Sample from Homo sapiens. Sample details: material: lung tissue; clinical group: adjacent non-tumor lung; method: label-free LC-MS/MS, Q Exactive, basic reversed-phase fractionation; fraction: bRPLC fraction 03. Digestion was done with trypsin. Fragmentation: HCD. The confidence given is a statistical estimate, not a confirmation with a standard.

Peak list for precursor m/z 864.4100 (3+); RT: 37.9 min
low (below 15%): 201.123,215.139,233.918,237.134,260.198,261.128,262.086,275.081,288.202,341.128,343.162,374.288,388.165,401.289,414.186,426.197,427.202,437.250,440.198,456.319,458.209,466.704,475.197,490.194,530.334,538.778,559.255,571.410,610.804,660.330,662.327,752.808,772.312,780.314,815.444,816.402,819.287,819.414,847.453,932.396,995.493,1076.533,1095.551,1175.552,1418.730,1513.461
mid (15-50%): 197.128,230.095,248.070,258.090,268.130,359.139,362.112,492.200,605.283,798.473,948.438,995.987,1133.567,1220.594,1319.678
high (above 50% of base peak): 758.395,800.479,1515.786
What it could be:
1. (+43.01)-TPC(+57.02)TVSC(+57.02)NIPVVSGKEC(+57.02)EEIIR | 99%
Modified residues: carbamylation on the N-terminus, carbamidomethylation on C3, carbamidomethylation on C7 and carbamidomethylation on C17
Precursor mass error: -4.2 ppm
Source protein: Fibrinogen beta chain (FGB, P02675)
Residues: 225-246
Organism: Homo sapiens
Precursor neutral mass: 2590.208 Da
Peaks accounted for: y13 at 1515.786, y13 2+ at 758.395, y10 at 1220.594, y7 at 948.438, y11 at 1319.678, SC(+57.02)N internal at 362.112, PC(+57.02)T internal at 359.139, y9 at 1133.567, C(+57.02)NI internal at 388.165, PC(+57.02)TV internal at 458.209, PC(+57.02)T-H2O internal at 341.128, y10 2+ at 610.804, y21 3+ at 816.402, y8 at 1076.533, y12 at 1418.730, y11 2+ at 660.330, y17 2+ at 995.493, y6 at 819.414, SC(+57.02)NI internal at 475.197, y8 2+ at 538.778, y3 at 401.289, y19 2+ at 1095.551, y20 2+ at 1175.552, y2 at 288.202, y4 at 530.334